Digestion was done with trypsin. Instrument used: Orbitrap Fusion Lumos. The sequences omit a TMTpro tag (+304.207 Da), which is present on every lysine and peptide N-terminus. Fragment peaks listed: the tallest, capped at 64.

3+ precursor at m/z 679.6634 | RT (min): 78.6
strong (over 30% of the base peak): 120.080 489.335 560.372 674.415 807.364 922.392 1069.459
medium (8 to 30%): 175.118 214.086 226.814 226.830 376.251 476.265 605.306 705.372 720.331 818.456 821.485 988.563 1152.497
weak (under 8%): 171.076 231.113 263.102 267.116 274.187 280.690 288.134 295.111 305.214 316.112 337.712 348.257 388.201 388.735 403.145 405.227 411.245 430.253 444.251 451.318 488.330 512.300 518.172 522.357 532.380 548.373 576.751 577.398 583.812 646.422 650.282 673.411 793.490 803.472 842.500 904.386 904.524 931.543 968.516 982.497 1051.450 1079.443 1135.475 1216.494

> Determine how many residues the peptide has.
Residue count: 15.

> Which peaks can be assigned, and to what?
175.118  y(1)
274.187  y(2)
405.227  y(3)
476.265  y(4)
605.306  y(5)
720.331  y(6)
807.364  y(7)
922.392  y(8)
1069.459  y(9)
1216.494  y(10)
376.251  b(1)
489.335  b(2)
560.372  b(3)
674.415  b(4)
821.485  b(5)
968.516  b(6)
388.201  y(3)-NH3
904.386  y(8)-H2O
1051.450  y(9)-H2O
1152.497  y(10)-CH4SO
803.472  b(5)-H2O
904.524  b(6)-CH4SO
348.257  a(1)
532.380  a(3)
646.422  a(4)
793.490  a(5)
263.102  internal FD
267.116  internal FM[Oxidation]-CO
295.111  internal FM[Oxidation]
316.112  internal DEA
403.145  internal SDEA
120.080  immonium F
305.214  cleaved tag

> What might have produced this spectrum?
#1 ALANFM[Oxidation]FDSDEAMVR (firm, 99%)

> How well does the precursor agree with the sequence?
Using the theoretical m/z of 679.6629, one obtains an error of +0.8 ppm.

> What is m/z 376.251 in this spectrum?
At m/z 376.251: b(1), corresponding to the first residue (A), charge 1+.

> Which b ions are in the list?
b1, b2, b3, b4, b5 and b6.